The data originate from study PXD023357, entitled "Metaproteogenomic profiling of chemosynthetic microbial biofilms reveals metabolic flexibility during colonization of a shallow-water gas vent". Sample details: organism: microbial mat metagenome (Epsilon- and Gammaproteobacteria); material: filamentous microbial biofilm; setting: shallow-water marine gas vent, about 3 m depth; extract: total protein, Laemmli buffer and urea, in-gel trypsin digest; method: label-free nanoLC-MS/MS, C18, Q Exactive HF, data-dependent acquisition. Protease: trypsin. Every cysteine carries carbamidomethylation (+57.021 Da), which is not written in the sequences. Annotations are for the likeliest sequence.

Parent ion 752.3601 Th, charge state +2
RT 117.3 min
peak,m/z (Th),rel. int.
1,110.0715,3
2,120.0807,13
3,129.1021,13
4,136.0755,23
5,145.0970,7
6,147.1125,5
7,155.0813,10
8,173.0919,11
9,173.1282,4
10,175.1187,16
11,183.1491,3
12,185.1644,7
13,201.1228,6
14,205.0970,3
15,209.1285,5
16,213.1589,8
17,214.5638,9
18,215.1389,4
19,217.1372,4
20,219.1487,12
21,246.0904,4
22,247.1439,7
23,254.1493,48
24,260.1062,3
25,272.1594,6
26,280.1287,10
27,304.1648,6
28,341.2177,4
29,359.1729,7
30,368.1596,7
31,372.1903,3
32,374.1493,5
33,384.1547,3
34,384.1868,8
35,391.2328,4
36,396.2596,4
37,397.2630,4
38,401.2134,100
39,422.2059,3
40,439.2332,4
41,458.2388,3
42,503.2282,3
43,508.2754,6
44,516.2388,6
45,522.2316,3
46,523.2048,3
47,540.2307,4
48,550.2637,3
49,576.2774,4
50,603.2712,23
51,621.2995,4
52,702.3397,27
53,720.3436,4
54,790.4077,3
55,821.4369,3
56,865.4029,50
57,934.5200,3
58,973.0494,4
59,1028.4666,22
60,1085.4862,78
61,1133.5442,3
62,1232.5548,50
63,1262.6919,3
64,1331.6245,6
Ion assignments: 175.12 -> y1 | 401.21 -> y3 | 516.24 -> y4 | 603.27 -> y5 | 702.34 -> y6 | 865.40 -> y7 | 1028.47 -> y8 | 1085.49 -> y9 | 1232.55 -> y10 | 1331.62 -> y11 | 173.09 -> b2 | 272.16 -> b3 | 384.19 -> y3-NH3 | 155.08 -> b2-H2O | 254.15 -> b3-H2O | 458.24 -> b5-H2O | 621.30 -> b6-H2O | 145.10 -> a2 | 173.13 -> int TV-CO | 201.12 -> int TV | 205.10 -> int FG | 219.15 -> int VF-CO | 247.14 -> int VF | 304.16 -> int VFG | 368.16 -> int FGY | 384.15 -> int GYY | 120.08 -> imm(F) | 136.08 -> imm(Y)
Likeliest peptide: ATVFGYYVSDPER
Probability correct: 0.99
Competing matches: none
Mods: none; Formula: C69H98N16O22; Share of listed intensity explained: 77%; Bond coverage: 10 of 12; Stretches of unproven order: A1-T2, P11-E12